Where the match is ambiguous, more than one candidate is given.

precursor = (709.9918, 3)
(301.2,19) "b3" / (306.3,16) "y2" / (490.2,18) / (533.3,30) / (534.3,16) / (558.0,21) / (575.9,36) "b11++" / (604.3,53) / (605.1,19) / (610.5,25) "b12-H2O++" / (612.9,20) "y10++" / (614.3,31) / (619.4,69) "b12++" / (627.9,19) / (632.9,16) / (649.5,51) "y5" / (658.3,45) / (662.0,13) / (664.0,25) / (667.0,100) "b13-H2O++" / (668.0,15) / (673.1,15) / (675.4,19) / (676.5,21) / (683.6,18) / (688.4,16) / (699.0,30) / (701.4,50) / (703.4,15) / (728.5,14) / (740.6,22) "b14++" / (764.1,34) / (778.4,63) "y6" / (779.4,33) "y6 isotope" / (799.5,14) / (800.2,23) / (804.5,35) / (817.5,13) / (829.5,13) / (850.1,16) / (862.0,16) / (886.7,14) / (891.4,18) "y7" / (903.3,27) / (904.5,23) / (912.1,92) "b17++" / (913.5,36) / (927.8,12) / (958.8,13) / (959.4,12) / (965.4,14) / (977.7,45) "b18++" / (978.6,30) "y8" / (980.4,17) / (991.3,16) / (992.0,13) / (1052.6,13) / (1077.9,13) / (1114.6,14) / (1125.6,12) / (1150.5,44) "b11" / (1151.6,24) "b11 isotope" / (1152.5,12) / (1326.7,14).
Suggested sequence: QGDPGSSQFFVSLEDDLMR
Match confidence: 99%
Chemical formula: C91H138N24O33S
Cleavages seen: 8 of 18
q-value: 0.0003
Protein's organism: Eubacterium limosum
Observed mass: 2126.954 Da

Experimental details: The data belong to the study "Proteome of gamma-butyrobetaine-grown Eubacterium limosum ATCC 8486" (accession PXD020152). This one is from Eubacterium limosum. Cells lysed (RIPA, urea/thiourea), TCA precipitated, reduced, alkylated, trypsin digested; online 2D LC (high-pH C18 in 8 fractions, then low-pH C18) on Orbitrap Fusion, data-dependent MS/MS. Sample conditions: strain: ATCC 8486; genome: CP019962.1; material: cells; treatment: gamma-butyrobetaine as growth substrate; dose: 50 mM; medium: defined anaerobic low salt medium. Proteins were subjected to digestion with trypsin. MS/MS acquired on Orbitrap Fusion. Low-resolution MS/MS; allow 0.5 m/z on fragment masses.